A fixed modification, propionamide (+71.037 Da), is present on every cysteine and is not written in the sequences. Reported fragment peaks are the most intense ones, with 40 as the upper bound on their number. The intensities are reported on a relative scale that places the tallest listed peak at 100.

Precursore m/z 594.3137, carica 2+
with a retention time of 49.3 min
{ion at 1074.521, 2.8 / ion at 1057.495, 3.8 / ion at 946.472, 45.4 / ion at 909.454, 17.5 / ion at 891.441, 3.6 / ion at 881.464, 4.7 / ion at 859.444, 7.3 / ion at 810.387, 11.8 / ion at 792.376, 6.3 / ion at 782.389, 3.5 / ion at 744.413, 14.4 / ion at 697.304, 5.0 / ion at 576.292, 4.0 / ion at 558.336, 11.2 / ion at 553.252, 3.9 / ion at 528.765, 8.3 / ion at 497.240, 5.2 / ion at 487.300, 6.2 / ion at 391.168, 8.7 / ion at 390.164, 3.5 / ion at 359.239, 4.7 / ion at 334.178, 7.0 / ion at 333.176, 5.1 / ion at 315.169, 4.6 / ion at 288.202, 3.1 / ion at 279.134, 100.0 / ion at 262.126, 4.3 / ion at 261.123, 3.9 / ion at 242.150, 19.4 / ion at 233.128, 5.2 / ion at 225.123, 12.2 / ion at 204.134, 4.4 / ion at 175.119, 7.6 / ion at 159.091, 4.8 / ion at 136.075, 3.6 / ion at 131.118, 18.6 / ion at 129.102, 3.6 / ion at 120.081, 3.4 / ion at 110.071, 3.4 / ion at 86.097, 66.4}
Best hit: IQSDWAQALR - 99%
Modifications: none; Elemental formula: C52H82N16O16; Error: +2.8 ppm; Intensity explained: 47%; Backbone bonds with an ion: 9 of 9; Observed mass: 1186.613 Da
What each peak is:
175.12: y1 +R
288.20: y2 +L
359.24: y3 +A
487.30: y4 +Q
558.34: y5 +A
744.41: y6 +W
859.44: y7 +D
946.47: y8 +S
1074.52: y9 +Q
242.15: b2 +IQ
1057.50: y9-NH3
528.77: y9-H2O++
225.12: b2-NH3
86.10: imm(L/I)
159.09: imm(W)

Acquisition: Taxon: Bos taurus. The sample: strain: German Holstein; material: kidney cortex and medulla; medium: total mixed ration, 15% crude protein. Protein digestion was performed with trypsin. MS instrument: Q Exactive HF.